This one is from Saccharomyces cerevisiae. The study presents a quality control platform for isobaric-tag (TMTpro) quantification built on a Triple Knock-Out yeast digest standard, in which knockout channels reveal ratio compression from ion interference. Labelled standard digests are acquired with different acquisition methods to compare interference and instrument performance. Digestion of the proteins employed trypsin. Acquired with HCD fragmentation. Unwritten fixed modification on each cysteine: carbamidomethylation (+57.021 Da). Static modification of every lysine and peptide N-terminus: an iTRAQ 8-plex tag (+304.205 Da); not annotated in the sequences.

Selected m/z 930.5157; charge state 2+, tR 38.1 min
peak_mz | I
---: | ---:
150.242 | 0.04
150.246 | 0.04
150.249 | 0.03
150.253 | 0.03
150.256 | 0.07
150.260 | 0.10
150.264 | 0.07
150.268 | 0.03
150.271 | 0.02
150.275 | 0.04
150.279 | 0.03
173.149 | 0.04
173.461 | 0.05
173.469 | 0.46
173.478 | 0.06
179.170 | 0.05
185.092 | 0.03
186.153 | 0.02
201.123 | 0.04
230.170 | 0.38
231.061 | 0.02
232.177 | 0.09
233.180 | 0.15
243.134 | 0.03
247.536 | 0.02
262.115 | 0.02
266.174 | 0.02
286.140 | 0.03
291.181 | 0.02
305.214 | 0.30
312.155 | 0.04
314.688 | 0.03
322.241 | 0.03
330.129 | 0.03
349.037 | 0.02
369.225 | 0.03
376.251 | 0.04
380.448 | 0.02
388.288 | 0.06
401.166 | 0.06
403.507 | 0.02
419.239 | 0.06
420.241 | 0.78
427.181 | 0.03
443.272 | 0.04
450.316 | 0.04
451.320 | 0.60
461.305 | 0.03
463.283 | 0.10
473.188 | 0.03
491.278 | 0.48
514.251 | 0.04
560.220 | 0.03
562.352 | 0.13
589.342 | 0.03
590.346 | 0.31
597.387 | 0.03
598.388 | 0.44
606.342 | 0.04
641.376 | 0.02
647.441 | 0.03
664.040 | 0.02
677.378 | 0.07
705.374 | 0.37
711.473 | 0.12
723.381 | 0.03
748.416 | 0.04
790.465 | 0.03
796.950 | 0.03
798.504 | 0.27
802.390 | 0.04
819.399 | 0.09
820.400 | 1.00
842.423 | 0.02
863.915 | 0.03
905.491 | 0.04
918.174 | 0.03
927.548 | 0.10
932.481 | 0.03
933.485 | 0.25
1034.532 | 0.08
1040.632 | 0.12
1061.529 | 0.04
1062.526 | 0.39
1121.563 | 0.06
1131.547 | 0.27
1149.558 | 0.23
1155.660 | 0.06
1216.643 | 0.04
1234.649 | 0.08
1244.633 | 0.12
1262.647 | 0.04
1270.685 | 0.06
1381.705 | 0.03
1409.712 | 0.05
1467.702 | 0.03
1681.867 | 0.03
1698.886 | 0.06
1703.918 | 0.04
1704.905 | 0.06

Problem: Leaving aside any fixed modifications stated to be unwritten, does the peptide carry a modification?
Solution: No, nothing to report.

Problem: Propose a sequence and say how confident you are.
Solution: DAVDDLESLFK
Match confidence: 99%
Next best: n/a

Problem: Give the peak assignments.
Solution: 201.123 [int(SL)], 231.061 [int(DD)], 243.134 [int(LE)], 286.140 [int(AVD)], 305.214 [tag ion], 330.129 [int(VDD)], 401.166 [int(AVDD)], 420.241 [b_1], 451.320 [y_1], 463.283 [a_2], 473.188 [int(DDLE)], 491.278 [b_2], 562.352 [a_3], 590.346 [b_3], 598.388 [y_2], 677.378 [a_4], 705.374 [b_4], 711.473 [y_3], 798.504 [y_4], 802.390 [b_5-H2O], 820.400 [b_5], 905.491 [a_6], 927.548 [y_5], 933.485 [b_6], 1034.532 [a_7], 1040.632 [y_6], 1062.526 [b_7], 1121.563 [a_8], 1131.547 [b_8-H2O], 1149.558 [b_8], 1155.660 [y_7], 1234.649 [a_9], 1244.633 [b_9-H2O], 1262.647 [b_9], 1270.685 [y_8], 1381.705 [a_10], 1409.712 [b_10]

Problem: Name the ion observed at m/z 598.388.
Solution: Identity of m/z 598.388: y_2 - the last 2 residues (FK), charge 1+.

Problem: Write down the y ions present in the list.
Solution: y1, y2, y3, y4, y5, y6, y7 and y8.

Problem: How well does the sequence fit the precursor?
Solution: Expected m/z 930.5142; deviation +1.7 ppm.

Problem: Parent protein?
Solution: Alanine--tRNA ligase, mitochondrial (ALA1, P40825), residues 968 to 978.